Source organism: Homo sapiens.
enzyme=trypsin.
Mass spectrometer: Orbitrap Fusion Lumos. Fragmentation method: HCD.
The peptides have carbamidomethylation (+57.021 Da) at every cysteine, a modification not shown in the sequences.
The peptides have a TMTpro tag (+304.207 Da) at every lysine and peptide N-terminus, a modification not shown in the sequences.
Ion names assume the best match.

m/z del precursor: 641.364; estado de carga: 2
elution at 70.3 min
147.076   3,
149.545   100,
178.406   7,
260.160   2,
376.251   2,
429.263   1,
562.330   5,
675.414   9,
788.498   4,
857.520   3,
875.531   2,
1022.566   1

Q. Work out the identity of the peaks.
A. 675.414 = b3, 562.330 = b2, 788.498 = b4, 857.520 = b5-H2O, 147.076 = y1, 260.160 = y2, 875.531 = b5, 376.251 = b1, 1022.566 = b6

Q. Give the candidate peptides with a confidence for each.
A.
1. AWLLSM(ox)IQ, almost certain, 99%

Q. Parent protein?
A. Nuclear RNA export factor 1 (NXF1, Q9UBU9), residues 133 to 140.

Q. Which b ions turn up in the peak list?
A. b1, b2, b3, b4, b5 and b6.